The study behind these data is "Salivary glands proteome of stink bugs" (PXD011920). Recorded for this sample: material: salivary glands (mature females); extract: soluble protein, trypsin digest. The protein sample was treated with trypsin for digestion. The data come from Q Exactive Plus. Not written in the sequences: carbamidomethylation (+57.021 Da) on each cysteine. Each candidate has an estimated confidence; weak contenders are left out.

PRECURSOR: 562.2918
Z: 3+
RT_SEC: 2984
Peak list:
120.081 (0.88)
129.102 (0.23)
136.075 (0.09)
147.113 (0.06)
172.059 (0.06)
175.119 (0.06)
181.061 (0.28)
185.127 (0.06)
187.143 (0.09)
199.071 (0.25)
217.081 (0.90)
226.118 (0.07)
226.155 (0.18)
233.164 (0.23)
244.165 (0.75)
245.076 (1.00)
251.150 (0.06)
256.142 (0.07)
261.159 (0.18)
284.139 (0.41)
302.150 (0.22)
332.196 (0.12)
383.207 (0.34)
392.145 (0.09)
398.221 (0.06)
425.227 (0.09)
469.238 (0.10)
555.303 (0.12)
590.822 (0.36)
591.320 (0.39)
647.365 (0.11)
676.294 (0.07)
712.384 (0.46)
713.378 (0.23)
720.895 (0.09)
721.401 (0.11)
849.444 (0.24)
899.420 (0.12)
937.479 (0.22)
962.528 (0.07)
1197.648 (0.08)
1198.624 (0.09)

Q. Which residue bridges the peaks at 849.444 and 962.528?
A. The spacing comes out at 113.084. That corresponds to leucine or isoleucine (L/I), residue mass 113.084.

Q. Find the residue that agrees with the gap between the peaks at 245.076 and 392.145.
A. Observed 147.069, residue mass 147.068, matched to phenylalanine (F).

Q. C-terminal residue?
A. It is lysine (K).

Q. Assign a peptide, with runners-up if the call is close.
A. DEFLAFLHPEEIPK
Est. probability: 99%

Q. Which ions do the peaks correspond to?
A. 245.08: b2 | 217.08: a2 | 120.08: immonium F | 244.17: y2 | 712.38: y6 | 591.32: y10++ iso1 | 590.82: y10++ | 849.44: y7 | 129.10: y1-H2O | 233.16: internal-FL-CO | 226.16: y2-H2O | 261.16: internal-FL | 555.30: y9++ | 332.20: internal-FLA | 721.40: y12++ iso1 | 647.37: y11++ | 392.15: b3 | 720.90: y12++ | 425.23: y7++ | 962.53: y8 | 147.11: y1 | 185.13: internal-LA | 251.15: internal-LH

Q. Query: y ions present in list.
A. y1, y2, y6, y7, y8, y9, y10, y11 and y12.

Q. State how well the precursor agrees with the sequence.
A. Theoretical m/z 562.2909; mass error +1.6 ppm.

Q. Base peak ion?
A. The annotation at m/z 245.076 is b2, which stands for the first 2 residues (DE), charge 1+.